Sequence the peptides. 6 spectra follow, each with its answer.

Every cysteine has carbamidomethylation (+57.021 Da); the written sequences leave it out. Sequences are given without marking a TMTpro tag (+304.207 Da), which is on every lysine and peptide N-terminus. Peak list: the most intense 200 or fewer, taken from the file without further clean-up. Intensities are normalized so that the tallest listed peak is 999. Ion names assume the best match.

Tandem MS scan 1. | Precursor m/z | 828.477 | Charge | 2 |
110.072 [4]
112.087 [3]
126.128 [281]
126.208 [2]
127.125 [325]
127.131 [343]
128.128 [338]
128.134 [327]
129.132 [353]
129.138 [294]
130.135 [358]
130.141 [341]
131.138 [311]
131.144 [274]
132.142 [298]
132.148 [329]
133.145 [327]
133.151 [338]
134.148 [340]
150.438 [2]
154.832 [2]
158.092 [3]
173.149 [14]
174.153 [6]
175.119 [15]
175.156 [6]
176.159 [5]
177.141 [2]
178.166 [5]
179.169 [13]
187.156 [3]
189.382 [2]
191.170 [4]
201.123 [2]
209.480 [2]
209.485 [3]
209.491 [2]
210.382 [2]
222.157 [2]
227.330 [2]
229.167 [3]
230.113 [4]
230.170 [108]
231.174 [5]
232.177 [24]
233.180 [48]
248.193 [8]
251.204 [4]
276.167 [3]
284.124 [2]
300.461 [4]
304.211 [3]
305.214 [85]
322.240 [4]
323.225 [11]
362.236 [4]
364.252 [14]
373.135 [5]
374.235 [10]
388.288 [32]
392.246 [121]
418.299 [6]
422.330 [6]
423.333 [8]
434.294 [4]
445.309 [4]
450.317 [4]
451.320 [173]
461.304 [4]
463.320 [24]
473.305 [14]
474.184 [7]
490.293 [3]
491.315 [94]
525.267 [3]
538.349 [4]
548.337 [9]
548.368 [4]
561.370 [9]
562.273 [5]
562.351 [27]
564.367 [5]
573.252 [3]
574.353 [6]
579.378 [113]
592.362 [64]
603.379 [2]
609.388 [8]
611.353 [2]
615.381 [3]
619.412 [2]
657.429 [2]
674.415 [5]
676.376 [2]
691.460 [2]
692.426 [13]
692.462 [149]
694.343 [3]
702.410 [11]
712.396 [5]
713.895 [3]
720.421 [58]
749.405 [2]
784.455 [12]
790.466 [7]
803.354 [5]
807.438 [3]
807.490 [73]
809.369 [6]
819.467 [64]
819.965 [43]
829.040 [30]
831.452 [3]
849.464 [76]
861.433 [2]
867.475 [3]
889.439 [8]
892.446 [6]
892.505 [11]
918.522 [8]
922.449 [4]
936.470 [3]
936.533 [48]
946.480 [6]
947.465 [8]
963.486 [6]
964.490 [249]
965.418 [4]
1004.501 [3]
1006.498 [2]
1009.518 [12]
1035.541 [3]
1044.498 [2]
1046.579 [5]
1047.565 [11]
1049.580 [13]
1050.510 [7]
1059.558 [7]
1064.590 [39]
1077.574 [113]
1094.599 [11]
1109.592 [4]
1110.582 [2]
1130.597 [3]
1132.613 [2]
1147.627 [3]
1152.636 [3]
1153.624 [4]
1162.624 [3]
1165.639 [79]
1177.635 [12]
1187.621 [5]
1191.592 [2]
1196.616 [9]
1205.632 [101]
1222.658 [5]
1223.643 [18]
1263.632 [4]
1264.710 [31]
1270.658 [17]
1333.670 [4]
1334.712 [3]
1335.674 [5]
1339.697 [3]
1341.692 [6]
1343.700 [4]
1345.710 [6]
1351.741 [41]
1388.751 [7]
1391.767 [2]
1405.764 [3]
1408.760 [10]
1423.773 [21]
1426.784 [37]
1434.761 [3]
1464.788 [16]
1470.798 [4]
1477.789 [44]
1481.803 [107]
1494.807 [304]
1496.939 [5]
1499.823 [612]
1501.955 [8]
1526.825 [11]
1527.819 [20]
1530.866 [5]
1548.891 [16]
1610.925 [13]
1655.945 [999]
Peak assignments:
ion	m/z
y1	451.320
y2	579.378
y3	692.462
y4	807.490
y5	936.533
y6	1064.590
y7	1165.639
y8	1264.710
b1	392.246
b2	491.315
b3	592.362
b4	720.421
b5	849.464
b6	964.490
b7	1077.574
b8	1205.632
y1-17	434.294
y2-18	561.370
y2-17	562.351
y4-17	790.466
y5-18	918.522
y6-18	1046.579
y6-17	1047.565
y7-18	1147.627
b2-18	473.305
b3-18	574.353
b4-18	702.410
b5-18	831.452
b6-18	946.480
b6-17	947.465
b7-18	1059.558
b8-18	1187.621
a1	364.252
a2	463.320
a3	564.367
a4	692.426
a7	1049.580
a8	1177.635
p-18^2	819.467
p	1655.945
internal QED	373.135
internal TQED	474.184
whole tag	305.214
tag reporter	126.128
tag reporter	127.125
tag reporter	127.131
tag reporter	128.128
tag reporter	128.134
tag reporter	129.132
tag reporter	129.138
tag reporter	130.135
tag reporter	130.141
tag reporter	131.138
tag reporter	131.144
tag reporter	132.142
tag reporter	132.148
tag reporter	133.145
tag reporter	133.151
tag reporter	134.148
p-18^2 isotope	819.965
Ranked matches:
1. SVTQEDIQK - very high
Calculated mass: 1654.9387 Da
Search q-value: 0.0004
Neutral mass: 1654.939 Da
Order taken from the database: none

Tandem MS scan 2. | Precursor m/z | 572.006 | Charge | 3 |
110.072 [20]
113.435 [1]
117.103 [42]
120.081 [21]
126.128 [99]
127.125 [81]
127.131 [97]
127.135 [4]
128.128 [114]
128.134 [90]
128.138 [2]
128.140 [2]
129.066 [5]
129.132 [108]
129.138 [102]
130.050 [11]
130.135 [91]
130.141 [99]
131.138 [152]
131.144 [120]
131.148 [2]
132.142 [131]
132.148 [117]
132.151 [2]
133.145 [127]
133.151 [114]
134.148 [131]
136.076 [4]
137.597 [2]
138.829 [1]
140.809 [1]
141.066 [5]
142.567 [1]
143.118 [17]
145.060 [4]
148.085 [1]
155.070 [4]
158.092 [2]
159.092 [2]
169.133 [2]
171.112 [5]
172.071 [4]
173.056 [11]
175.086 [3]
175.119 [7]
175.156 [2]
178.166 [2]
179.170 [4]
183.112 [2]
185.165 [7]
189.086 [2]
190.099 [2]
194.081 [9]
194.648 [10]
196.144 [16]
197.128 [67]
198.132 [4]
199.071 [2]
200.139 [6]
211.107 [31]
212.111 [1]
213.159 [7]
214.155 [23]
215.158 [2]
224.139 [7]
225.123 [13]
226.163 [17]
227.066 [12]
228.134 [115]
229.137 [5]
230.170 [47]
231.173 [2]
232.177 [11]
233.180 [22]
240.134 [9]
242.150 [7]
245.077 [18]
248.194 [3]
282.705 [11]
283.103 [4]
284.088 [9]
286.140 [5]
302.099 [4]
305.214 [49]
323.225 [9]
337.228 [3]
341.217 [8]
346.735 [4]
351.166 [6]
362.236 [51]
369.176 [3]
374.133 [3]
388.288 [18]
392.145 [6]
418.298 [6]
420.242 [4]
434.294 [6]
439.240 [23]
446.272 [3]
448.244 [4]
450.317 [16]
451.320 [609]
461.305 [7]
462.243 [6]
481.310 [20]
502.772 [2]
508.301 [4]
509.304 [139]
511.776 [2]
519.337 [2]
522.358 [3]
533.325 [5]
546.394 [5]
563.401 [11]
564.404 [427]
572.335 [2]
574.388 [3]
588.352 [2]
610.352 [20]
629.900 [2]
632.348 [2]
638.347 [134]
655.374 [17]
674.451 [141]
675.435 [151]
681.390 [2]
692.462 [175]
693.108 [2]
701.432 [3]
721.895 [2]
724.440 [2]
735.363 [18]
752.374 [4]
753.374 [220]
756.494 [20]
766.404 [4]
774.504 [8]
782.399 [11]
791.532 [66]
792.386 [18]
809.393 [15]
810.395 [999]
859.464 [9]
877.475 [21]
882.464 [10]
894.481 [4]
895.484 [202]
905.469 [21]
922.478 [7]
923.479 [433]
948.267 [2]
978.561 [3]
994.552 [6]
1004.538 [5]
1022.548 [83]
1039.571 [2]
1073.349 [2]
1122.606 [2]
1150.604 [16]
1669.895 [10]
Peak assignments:
ion	m/z
y1	451.320
y1^2	226.163
y2	564.404
y2^2	282.705
y3	692.462
y3^2	346.735
y4	791.532
b1	362.236
b2	509.304
b3	638.347
b4	753.374
b5	810.395
b6	923.479
b7	1022.548
b8	1150.604
y1-17	434.294
y2-18	546.394
y3-18	674.451
y3-17	675.435
y4-17	774.504
b4-18	735.363
b5-18	792.386
b6-18	905.469
b7-18	1004.538
a2	481.310
a3	610.352
a5	782.399
a6	895.484
a7	994.552
a8	1122.606
internal GI-28	143.118
internal DG-28	145.060
internal GI	171.112
internal DG	173.056
internal IV-28	185.165
internal VQ-28	200.139
internal IV	213.159
internal QL-28	214.155
internal ED-18	227.066
internal VQ	228.134
internal QL	242.150
internal ED	245.077
internal EDG-18	284.088
internal DGI	286.140
internal EDG	302.099
internal IVQ	341.217
internal FED-18	374.133
internal FED	392.145
F immonium	120.081
whole tag	305.214
tag reporter	126.128
tag reporter	127.125
tag reporter	127.131
tag reporter	127.135
tag reporter	128.128
tag reporter	128.134
tag reporter	128.138
tag reporter	128.140
tag reporter	129.132
tag reporter	129.138
tag reporter	130.135
tag reporter	130.141
tag reporter	131.138
tag reporter	131.144
tag reporter	131.148
tag reporter	132.142
tag reporter	132.148
tag reporter	132.151
tag reporter	133.145
tag reporter	133.151
tag reporter	134.148
internal QL-28 isotope	215.158
internal VQ isotope	229.137
Ranked matches:
1. GFEDGIVQLK - very high
Calculated mass: 1712.9958 Da
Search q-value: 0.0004
Neutral mass: 1712.996 Da
Order taken from the database: none

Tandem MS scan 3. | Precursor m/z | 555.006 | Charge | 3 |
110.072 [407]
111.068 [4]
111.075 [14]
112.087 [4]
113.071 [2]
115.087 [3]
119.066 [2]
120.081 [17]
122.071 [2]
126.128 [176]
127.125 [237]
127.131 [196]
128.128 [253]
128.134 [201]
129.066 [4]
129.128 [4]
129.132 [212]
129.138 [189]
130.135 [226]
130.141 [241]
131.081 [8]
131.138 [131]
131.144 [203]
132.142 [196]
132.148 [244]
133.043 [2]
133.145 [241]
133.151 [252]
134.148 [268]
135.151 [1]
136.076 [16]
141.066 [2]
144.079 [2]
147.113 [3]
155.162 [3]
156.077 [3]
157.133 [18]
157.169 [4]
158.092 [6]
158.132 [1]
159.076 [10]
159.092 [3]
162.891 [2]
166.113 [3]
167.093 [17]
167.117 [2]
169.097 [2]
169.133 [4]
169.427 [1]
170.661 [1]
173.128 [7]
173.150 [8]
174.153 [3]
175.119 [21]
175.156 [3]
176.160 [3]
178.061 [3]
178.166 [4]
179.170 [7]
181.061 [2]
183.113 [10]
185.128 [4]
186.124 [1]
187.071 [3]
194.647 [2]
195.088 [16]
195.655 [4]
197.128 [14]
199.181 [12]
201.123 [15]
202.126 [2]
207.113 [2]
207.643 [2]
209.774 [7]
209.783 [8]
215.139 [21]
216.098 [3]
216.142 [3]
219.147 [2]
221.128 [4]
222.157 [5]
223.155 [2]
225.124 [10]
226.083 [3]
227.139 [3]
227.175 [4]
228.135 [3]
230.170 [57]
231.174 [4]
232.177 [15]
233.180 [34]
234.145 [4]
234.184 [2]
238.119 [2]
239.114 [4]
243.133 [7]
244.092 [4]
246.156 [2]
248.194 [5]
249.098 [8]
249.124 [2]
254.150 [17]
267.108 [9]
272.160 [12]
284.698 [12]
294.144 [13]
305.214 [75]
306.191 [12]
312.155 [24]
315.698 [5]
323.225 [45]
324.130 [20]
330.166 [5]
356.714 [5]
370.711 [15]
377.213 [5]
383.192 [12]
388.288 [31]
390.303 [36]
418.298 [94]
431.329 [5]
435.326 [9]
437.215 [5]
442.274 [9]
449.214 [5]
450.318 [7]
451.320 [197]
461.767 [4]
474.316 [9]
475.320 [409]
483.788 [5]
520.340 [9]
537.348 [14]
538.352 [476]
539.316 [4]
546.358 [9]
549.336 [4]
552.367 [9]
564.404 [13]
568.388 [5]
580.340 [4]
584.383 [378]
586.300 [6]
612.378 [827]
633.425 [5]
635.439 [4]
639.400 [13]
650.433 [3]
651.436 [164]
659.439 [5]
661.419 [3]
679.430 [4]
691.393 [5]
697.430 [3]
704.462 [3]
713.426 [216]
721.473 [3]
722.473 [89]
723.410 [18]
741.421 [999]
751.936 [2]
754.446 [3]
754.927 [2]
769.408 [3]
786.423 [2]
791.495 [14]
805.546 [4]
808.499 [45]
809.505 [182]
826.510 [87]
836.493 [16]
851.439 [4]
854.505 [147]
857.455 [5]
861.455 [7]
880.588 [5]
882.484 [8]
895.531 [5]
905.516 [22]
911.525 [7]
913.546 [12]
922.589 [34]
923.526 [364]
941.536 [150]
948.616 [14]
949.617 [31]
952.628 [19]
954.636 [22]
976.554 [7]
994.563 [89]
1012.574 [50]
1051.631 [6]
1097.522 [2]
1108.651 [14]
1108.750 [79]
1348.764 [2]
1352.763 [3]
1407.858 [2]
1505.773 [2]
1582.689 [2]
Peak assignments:
ion	m/z
y1	451.320
y2	538.352
y3	651.436
y4	722.473
y5	809.505
y6	922.589
y7	1051.631
b1	418.298
b2	475.320
b3	612.378
b4	741.421
b5	854.505
b6	941.536
b7	1012.574
y2-18	520.340
y3-18	633.425
y4-18	704.462
y5-18	791.495
b4-18	723.410
b5-18	836.493
b6-18	923.526
b7-18	994.563
a1	390.303
a3	584.383
a4	713.426
a5	826.510
a6	913.546
internal SA-28	131.081
internal SA-18	141.066
internal AI-28	157.133
internal SA	159.076
internal GH-28	167.093
internal IS-28	173.128
internal IS-18	183.113
internal AI	185.128
internal GH	195.088
internal IS	201.123
internal EI-28	215.139
internal EI-18	225.124
internal HE-28	239.114
internal EI	243.133
internal HE-18	249.098
internal ISA-18	254.150
internal HE	267.108
internal ISA	272.160
internal EIS-18	312.155
internal GHE	324.130
internal EIS	330.166
internal GHEI	437.215
H immonium	110.072
whole tag	305.214
tag reporter	126.128
tag reporter	127.125
tag reporter	127.131
tag reporter	128.128
tag reporter	128.134
tag reporter	129.128
tag reporter	129.132
tag reporter	129.138
tag reporter	130.135
tag reporter	130.141
tag reporter	131.138
tag reporter	131.144
tag reporter	132.142
tag reporter	132.148
tag reporter	133.145
tag reporter	133.151
tag reporter	134.148
tag reporter	135.151
H immonium isotope	111.075
internal IS isotope	202.126
internal EI-28 isotope	216.142
Ranked matches:
1. IGHEISAISK - very high
Calculated mass: 1661.9962 Da
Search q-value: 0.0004
Neutral mass: 1661.996 Da
Order taken from the database: none

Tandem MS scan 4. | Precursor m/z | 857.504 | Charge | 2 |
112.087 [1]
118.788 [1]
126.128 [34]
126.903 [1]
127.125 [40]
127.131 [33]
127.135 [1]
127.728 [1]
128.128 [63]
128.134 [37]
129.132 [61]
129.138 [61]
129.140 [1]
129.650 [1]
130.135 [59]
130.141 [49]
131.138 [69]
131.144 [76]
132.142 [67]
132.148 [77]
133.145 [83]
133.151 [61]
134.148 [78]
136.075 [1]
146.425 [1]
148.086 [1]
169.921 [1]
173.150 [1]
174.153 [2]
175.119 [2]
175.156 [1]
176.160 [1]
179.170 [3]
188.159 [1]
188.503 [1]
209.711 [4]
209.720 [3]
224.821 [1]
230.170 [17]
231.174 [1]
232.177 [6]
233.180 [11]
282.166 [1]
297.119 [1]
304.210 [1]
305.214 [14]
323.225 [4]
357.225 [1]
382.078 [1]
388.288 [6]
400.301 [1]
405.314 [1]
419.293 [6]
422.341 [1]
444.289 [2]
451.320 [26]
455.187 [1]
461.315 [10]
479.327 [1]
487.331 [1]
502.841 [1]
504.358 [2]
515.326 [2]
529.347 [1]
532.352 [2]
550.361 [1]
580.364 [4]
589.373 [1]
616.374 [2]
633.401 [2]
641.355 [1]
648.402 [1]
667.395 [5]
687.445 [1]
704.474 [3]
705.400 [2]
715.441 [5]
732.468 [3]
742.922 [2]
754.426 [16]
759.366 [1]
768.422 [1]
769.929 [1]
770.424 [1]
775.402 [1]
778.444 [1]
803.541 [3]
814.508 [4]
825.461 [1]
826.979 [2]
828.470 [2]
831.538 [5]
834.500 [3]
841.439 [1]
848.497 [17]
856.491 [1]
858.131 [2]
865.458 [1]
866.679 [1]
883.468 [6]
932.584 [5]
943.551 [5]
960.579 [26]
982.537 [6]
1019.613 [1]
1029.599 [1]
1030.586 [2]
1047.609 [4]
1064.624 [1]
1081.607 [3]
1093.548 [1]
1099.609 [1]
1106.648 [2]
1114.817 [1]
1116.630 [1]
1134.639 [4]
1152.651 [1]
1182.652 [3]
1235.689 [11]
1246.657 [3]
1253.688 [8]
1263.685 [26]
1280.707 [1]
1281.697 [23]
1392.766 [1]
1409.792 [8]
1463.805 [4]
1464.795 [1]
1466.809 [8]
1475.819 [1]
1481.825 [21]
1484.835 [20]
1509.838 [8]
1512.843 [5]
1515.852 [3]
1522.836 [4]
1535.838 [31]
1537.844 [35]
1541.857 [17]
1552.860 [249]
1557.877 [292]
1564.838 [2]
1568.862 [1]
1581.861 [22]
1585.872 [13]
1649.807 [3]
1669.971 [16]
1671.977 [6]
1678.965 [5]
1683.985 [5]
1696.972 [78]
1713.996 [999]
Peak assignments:
ion	m/z
y1	451.320
y2	580.364
y3	667.395
y4	754.426
y5	883.468
y6	982.537
y7	1081.607
y8	1182.652
y9	1253.688
b1	461.315
b2	532.352
b3	633.401
b4	732.468
b5	831.538
b6	960.579
b7	1047.609
b8	1134.639
b9	1263.685
y5-18	865.458
y9-18	1235.689
b2-17	515.326
b3-17	616.374
b4-17	715.441
b5-17	814.508
b6-17	943.551
b7-18	1029.599
b7-17	1030.586
b8-18	1116.630
b9-17	1246.657
a2	504.358
a4	704.474
a5	803.541
a6	932.584
a7	1019.613
a8	1106.648
p-18^2	848.497
p	1713.996
R-17 immonium	112.087
whole tag	305.214
tag reporter	126.128
tag reporter	127.125
tag reporter	127.131
tag reporter	127.135
tag reporter	128.128
tag reporter	128.134
tag reporter	129.132
tag reporter	129.138
tag reporter	129.140
tag reporter	130.135
tag reporter	130.141
tag reporter	131.138
tag reporter	131.144
tag reporter	132.142
tag reporter	132.148
tag reporter	133.145
tag reporter	133.151
tag reporter	134.148
Ranked matches:
1. RATVVESSEK - high
Calculated mass: 1712.9918 Da
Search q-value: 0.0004
Neutral mass: 1712.993 Da
Order taken from the database: none

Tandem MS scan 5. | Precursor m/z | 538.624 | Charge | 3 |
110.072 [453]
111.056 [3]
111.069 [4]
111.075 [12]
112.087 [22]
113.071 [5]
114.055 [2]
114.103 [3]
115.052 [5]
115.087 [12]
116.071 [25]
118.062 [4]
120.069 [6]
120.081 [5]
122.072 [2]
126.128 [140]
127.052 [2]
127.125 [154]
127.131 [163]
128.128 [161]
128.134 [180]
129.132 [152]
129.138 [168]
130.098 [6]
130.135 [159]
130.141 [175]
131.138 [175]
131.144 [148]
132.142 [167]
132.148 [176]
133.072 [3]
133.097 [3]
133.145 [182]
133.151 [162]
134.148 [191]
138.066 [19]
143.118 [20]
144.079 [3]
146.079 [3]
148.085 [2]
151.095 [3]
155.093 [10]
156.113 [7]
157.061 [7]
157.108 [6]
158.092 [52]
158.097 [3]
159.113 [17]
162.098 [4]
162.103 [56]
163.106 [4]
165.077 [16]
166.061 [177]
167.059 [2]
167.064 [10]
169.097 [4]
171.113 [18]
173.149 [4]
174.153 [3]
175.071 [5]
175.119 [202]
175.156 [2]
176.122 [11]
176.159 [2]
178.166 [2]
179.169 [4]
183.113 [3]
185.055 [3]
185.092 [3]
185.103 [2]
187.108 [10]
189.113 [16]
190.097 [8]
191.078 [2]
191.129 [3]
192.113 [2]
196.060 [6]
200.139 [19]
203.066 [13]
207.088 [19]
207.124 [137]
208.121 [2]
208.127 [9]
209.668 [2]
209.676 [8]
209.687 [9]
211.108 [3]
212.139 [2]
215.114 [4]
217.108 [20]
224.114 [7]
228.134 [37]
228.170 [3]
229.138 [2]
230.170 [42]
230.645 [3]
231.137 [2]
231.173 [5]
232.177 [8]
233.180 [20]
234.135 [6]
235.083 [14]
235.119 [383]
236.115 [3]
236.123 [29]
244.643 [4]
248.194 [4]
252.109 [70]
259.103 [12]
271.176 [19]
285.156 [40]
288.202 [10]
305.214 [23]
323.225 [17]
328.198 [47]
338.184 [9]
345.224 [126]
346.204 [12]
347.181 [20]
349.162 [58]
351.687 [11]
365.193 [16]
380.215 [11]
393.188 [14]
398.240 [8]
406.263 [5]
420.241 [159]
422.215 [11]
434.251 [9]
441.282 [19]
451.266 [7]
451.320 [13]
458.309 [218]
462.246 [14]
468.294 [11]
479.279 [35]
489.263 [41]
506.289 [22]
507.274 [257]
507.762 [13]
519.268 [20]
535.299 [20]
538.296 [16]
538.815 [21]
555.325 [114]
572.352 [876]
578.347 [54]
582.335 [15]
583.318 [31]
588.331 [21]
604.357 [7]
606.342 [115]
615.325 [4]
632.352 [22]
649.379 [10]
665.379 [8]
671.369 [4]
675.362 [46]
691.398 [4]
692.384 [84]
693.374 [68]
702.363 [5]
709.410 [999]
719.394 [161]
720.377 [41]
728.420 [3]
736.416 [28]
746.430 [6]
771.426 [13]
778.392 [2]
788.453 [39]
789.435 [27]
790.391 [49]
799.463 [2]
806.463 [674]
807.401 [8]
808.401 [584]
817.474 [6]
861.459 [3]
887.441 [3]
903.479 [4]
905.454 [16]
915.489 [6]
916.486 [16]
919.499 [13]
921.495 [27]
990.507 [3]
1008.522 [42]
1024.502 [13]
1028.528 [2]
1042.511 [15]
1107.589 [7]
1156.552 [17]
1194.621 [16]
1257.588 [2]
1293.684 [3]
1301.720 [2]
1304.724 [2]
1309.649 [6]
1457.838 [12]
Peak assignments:
ion	m/z
y1	175.119
y2	288.202
y3	345.224
y4	458.309
y5	572.352
y6	709.410
y7	806.463
y8	921.495
y9	1008.522
y10	1107.589
y11	1194.621
b1	420.241
b2	507.274
b3	606.342
b4	693.374
b5	808.401
b6	905.454
b7	1042.511
b8	1156.552
b11^2	720.377
y1-18	157.108
y1-17	158.092
y2-17	271.176
y3-17	328.198
y4-17	441.282
y5-17	555.325
y6-17	692.384
y7-17	789.435
y8-18	903.479
y9-18	990.507
b2-18	489.263
b3-18	588.331
b4-18	675.362
b5-18	790.391
b6-18	887.441
b7-18	1024.502
a2	479.279
a3	578.347
a4	665.379
internal LG-28	143.118
internal SV-28	159.113
internal SV-18	169.097
internal LG	171.113
internal SD-28	175.071
internal SD-18	185.055
internal SV	187.108
internal NL-28	200.139
internal SD	203.066
internal PH-28	207.124
internal HN-28	224.114
internal NL	228.134
internal PH	235.119
internal HN	252.109
internal NLG	285.156
internal PHN	349.162
internal HNL	365.193
internal NLGI	398.240
internal HNLG	422.215
internal PHNL	462.246
internal PHNLG	519.268
internal PHNLGI	632.352
H immonium	110.072
R-17 immonium	112.087
whole tag	305.214
tag reporter	126.128
tag reporter	127.125
tag reporter	127.131
tag reporter	128.128
tag reporter	128.134
tag reporter	129.132
tag reporter	129.138
tag reporter	130.135
tag reporter	130.141
tag reporter	131.138
tag reporter	131.144
tag reporter	132.142
tag reporter	132.148
tag reporter	133.145
tag reporter	133.151
tag reporter	134.148
H immonium isotope	111.075
y1 isotope	176.122
internal PH-28 isotope	208.127
internal NL isotope	229.138
internal PH isotope	236.123
Ranked matches:
1. DSVSDPHNLGIR - very high
Calculated mass: 1612.8494 Da
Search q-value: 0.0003
Neutral mass: 1612.850 Da
Order taken from the database: none

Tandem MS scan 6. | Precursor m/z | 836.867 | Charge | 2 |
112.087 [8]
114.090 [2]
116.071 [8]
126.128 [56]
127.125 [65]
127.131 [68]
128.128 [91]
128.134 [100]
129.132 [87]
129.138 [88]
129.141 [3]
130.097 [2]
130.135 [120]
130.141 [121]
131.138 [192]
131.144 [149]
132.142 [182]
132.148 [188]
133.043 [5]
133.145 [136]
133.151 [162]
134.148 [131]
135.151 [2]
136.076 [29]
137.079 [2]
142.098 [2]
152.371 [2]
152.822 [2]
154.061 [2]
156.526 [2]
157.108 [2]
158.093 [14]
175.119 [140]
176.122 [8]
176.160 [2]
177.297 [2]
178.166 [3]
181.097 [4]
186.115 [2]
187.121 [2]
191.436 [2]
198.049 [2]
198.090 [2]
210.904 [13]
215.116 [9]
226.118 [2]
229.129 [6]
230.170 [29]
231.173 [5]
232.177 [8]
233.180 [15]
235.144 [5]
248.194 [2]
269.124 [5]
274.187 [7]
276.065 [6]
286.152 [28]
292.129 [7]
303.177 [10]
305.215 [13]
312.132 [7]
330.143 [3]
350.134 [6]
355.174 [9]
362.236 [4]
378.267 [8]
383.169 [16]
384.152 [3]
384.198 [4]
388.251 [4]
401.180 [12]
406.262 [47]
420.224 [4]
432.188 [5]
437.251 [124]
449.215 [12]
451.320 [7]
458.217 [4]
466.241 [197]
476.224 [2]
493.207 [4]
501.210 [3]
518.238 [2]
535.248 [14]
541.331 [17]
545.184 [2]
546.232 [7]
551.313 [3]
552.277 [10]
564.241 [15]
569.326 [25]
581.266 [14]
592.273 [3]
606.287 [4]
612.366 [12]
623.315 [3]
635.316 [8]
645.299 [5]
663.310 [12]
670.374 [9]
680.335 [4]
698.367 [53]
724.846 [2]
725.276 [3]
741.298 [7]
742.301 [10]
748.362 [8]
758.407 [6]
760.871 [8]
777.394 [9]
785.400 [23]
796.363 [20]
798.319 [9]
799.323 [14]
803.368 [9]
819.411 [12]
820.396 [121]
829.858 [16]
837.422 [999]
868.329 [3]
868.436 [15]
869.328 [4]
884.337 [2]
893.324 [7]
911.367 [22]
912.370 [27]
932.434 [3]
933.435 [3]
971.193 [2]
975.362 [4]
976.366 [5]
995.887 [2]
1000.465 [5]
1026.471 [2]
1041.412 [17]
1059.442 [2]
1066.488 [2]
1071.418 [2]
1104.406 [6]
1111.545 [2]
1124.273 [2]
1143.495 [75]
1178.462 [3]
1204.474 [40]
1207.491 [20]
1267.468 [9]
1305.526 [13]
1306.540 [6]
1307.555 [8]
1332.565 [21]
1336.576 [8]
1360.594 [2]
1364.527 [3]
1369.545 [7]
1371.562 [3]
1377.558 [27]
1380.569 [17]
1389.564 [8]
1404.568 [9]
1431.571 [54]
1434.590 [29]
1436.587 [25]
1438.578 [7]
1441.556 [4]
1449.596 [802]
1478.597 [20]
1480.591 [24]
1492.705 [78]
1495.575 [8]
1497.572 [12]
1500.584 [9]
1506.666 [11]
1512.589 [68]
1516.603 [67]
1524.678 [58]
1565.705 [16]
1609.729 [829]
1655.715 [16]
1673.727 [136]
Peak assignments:
ion	m/z
y1	175.119
y2	303.177
y3	466.241
y4	581.266
y5	741.298
y7	975.362
y8	1104.406
y9	1267.468
b1	406.262
b2	569.326
b3	698.367
b4	785.400
b5	932.434
b7	1207.491
y1-18	157.108
y1-17	158.093
y2-17	286.152
y3-17	449.215
y4-17	564.241
y7-64	911.367
b2-18	551.313
b5-64	868.436
b7-64	1143.495
b9-18	1480.591
a1	378.267
a2	541.331
a3	670.374
R-17 immonium	112.087
C(cam) immonium	133.043
Y immonium	136.076
whole tag	305.215
tag reporter	126.128
tag reporter	127.125
tag reporter	127.131
tag reporter	128.128
tag reporter	128.134
tag reporter	129.132
tag reporter	129.138
tag reporter	129.141
tag reporter	130.135
tag reporter	130.141
tag reporter	131.138
tag reporter	131.144
tag reporter	132.142
tag reporter	132.148
tag reporter	133.145
tag reporter	133.151
tag reporter	134.148
tag reporter	135.151
Y immonium isotope	137.079
y1 isotope	176.122
y7 isotope	976.366
Ranked matches:
1. TYESM(ox)CDYQR - very high
Calculated mass: 1671.7193 Da
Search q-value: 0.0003
Neutral mass: 1671.719 Da
Order taken from the database: none

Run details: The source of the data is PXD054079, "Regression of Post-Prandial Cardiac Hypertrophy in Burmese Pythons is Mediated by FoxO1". Sample from Python bivittatus. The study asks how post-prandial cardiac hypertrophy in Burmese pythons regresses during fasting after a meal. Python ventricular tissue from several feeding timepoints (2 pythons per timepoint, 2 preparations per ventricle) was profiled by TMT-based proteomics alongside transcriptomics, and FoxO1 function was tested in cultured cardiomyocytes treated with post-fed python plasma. Ventricle lysed in SDS buffer, reduced/alkylated, SP3 digestion with Lys-C/trypsin, TMTpro 16-plex labelling, high-pH reversed-phase fractionation into 12 fractions, nano C18 LC on Q Exactive HF-X, HCD MS2 data-dependent top-15. The digestion used trypsin. Which instrument? Q Exactive HF-X. Fragment m/z values are singly charged equivalents where a charge could be assigned, and as recorded otherwise.